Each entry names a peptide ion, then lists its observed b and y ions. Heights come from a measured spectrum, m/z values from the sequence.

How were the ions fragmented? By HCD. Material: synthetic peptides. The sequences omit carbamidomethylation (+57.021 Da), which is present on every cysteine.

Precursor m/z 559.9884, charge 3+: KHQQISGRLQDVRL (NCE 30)
(132.1019 60) y_1+
(266.1612 155) b_2+
(288.2030 13) y_2+
(387.2714 871) y_3+
(394.2197 28) b_3+
(478.7854 28) y_8++
(502.2984 22) y_4+
(522.3015 419) y_9++
(524.8041 17) b_9++
(578.8435 101) y_10++
(588.8334 18) b_10++
(630.3569 14) y_5+
(642.8727 262) y_11++
(646.3469 597) b_11++
(706.9020 1000) y_12++
(775.4315 452) y_13++

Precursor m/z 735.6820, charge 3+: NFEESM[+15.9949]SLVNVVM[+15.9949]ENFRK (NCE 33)
(147.1128 169) y_1+
(262.1186 895) b_2+
(303.2139 151) y_2+
(391.1612 614) b_3+
(420.7053 100) y_6++
(450.2823 150) y_3+
(470.2395 143) y_7++
(519.7737 64) y_8++
(520.2038 72) b_4+
(564.3253 329) y_4+
(576.7952 132) y_9++
(626.3293 323) y_10++
(682.8714 158) y_11++
(693.3679 393) y_5+
(726.3874 352) y_12++
(799.9051 142) y_13++
(840.4033 754) y_6+
(843.4211 304) y_14++
(907.9424 197) y_15++
(939.4717 936) y_7+
(972.4637 237) y_16++
(1038.5400 315) y_8+
(1152.5830 1000) y_9+
(1251.6514 457) y_10+
(1364.7355 115) y_11+
(1451.7675 130) y_12+

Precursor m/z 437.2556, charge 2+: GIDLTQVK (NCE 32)
(147.1128 126) y_1+
(171.1128 456) b_2+
(246.1812 207) y_2+
(286.1397 306) b_3+
(374.2398 122) y_3+
(399.2238 5) b_4+
(475.2875 515) y_4+
(500.2715 6) b_5+
(588.3715 311) y_5+
(628.3301 11) b_6+
(703.3985 1000) y_6+

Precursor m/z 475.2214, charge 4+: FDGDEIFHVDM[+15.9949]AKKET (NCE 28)
(120.0655 602) y_1+
(263.1026 419) b_2+
(358.8465 56) y_9+++
(362.1889 108) y_6++
(377.2031 111) y_3+
(407.8693 57) y_10+++
(419.7024 80) y_7++
(435.1510 39) b_4+
(445.5640 51) y_11+++
(469.2366 172) y_8++
(488.5782 103) y_12+++
(505.2980 61) y_4+
(526.9205 193) y_13+++
(537.7661 513) y_9++
(545.9276 1000) y_14+++
(584.2700 766) y_15+++
(611.3002 969) y_10++
(667.8423 447) y_11++
(723.3705 173) y_6+
(732.3636 389) y_12++
(789.8771 189) y_13++
(818.3878 83) y_14++
(838.3975 83) y_7+
(937.4659 59) y_8+

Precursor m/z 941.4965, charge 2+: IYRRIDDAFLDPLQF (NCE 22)
(294.1448 40) y_2+
(504.2816 715) y_4+
(619.3086 28) y_5+
(689.8593 1000) b_11++
(794.9277 22) b_13++
(817.4679 116) b_6+
(858.9570 64) b_14++
(879.4611 16) y_7+
(932.4948 201) b_7+
(950.4982 112) y_8+
(1065.5251 62) y_9+
(1378.7114 454) b_11+

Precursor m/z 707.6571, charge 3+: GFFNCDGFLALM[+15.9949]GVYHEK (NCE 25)
(147.1128 19) y_1+
(205.0972 261) b_2+
(276.1554 25) y_2+
(352.1656 69) b_3+
(413.2143 26) y_3+
(440.2051 39) y_7++
(466.2085 25) b_4+
(496.7471 91) y_8++
(532.2657 35) y_9++
(576.2776 139) y_4+
(588.8077 34) y_10++
(662.3419 27) y_11++
(675.3461 28) y_5+
(690.8527 151) y_12++
(732.3675 191) y_6+
(741.2661 32) b_6+
(748.3661 331) y_13++
(828.3815 597) y_14++
(879.4029 139) y_7+
(885.4029 899) y_15++
(958.9371 1000) y_16++
(992.4870 146) y_8+
(1063.5240 135) y_9+
(1176.6082 79) y_10+

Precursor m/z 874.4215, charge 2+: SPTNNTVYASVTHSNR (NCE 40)
(175.1190 224) y_1+
(185.0921 300) b_2+
(286.1397 125) b_3+
(289.1619 82) y_2+
(376.1939 249) y_3+
(400.1827 84) b_4+
(513.2528 248) y_4+
(514.2256 67) b_5+
(614.3005 295) y_5+
(615.2733 78) b_6+
(713.3689 114) y_6+
(800.4009 385) y_7+
(871.4380 520) y_8+
(1034.5013 1000) y_9+
(1133.5698 402) y_10+
(1234.6174 198) y_11+
(1348.6604 107) y_12+
(1462.7034 64) y_13+
(1563.7510 58) y_14+

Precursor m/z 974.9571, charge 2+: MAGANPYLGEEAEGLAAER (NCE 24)
(203.0849 78) b_2+
(260.1064 111) b_3+
(445.1864 422) b_5+
(446.2358 124) y_4+
(616.3413 151) y_6+
(705.3025 116) b_7+
(745.3839 153) y_7+
(752.8676 483) y_14++
(809.8890 223) y_15++
(816.4210 169) y_8+
(818.3865 349) b_8+
(945.4636 115) y_9+
(1074.5062 196) y_10+
(1131.5277 1000) y_11+
(1133.4932 85) b_11+
(1244.6117 349) y_12+
(1407.6750 128) y_13+
(1504.7278 873) y_14+
(1618.7708 135) y_15+

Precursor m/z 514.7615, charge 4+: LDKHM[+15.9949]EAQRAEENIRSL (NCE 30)
(110.0706 25) imm. H
(132.1019 36) y_1+
(219.1339 16) y_2+
(229.1183 68) b_2+
(244.6632 3) y_4++
(247.6397 16) b_4++
(301.6847 3) y_5++
(321.1574 26) b_5++
(357.2133 8) b_3+
(375.2350 45) y_3+
(375.8538 3) b_9+++
(385.6787 19) b_6++
(421.1973 17) b_7++
(442.5471 13) b_11+++
(466.2458 11) y_8++
(485.5613 22) b_12+++
(488.3191 29) y_4+
(494.2722 67) b_4+
(521.5912 30) y_13+++
(523.5756 16) b_13+++
(544.2964 15) y_9++
(561.2703 17) b_14+++
(567.2775 263) y_14+++
(602.3621 38) y_5+
(608.3256 85) y_10++
(609.9758 299) y_15+++
(642.3146 93) b_16+++
(643.8442 151) y_11++
(648.3182 1000) y_16+++
(663.3170 11) b_11++
(708.3655 110) y_12++
(727.8383 17) b_12++
(731.4046 20) y_6+
(781.8832 63) y_13++
(784.8597 20) b_13++
(841.4017 7) b_14++
(850.4127 52) y_14++
(860.4472 5) y_7+